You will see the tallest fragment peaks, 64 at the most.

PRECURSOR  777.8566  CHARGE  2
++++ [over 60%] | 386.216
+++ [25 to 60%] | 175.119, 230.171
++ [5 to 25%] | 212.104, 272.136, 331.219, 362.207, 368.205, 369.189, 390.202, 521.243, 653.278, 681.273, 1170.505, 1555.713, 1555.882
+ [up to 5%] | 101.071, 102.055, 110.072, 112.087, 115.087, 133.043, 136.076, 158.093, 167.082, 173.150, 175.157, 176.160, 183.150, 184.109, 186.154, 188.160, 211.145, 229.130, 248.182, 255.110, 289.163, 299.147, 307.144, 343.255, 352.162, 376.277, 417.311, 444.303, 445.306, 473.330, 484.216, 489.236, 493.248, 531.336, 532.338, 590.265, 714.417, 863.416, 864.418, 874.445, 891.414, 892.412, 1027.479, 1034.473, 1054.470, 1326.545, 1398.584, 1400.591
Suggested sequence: (+229.16)-C(+57.02)MC(+57.02)PLYDPNR - 99%
Monoisotopic mass: 1553.6992 Da | Error: -0.3 ppm | Matched intensity: 69% | Backbone bonds with an ion: 8 of 9 | Precursor neutral mass: 1553.699 Da | Order not shown by the fragments: P4-L5
Ions assigned:
Imm-R-NH3: 112.09
Imm-C(cam): 133.04
Imm-Y: 136.08
y1-NH3: 158.09
y1: 175.12
int. PL-CO: 183.15
int. PN-CO: 184.11
int. PL: 211.15
int. PN: 212.10
whole tag: 230.17
y2-NH3: 272.14
y2: 289.16
a1: 362.21
y3-H2O: 368.21
y3-NH3: 369.19
y3: 386.22
b1: 390.20
y4-NH3: 484.22
int. PLYD: 489.24
a2: 493.25
b2: 521.24
a3: 653.28
b3: 681.27
a5: 863.42
y7: 874.45
b5: 891.41
y8: 1034.47
b6: 1054.47

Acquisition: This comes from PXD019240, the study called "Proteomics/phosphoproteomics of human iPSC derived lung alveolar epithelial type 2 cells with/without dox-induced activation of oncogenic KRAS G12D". The sample was taken from Homo sapiens. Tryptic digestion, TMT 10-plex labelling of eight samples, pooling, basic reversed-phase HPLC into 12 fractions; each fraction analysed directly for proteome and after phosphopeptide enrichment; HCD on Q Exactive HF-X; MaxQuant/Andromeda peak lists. Conditions of this sample: strain: iPSC line with NKX2-1 GFP and SFTPC tdTomato reporters; material: iPSC-derived alveolar epithelial type 2 cells; genotype: doxycycline-inducible KRAS G12D in AAVS1; extract: whole proteome; tmt mix: doxycycline vs vehicle. The peptides result from digestion with trypsin. Instrument for these spectra: Q Exactive HF-X. Note that fragments of known charge are reported as if singly charged.